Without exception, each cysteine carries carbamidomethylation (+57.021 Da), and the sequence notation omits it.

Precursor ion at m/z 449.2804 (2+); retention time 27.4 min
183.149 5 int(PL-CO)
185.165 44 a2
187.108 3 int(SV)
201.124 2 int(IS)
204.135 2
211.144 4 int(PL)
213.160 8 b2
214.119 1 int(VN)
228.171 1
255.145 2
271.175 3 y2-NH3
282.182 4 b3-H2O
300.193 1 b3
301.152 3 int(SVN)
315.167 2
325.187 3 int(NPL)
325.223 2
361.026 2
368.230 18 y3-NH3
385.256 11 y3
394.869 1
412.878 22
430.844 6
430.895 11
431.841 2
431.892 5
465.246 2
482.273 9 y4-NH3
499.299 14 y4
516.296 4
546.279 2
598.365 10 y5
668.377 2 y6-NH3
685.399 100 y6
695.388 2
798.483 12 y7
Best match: VISVNPLR 99%
PTMs: none
Molecular formula: C40H72N12O11
Precursor mass error: +2.1 ppm
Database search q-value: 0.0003
Precursor neutral mass: 896.546 Da
Order not fixed by the main ion series: P6-R8

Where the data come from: Enzyme: trypsin. Peptides were fragmented with HCD and the spectra were recorded on Q Exactive.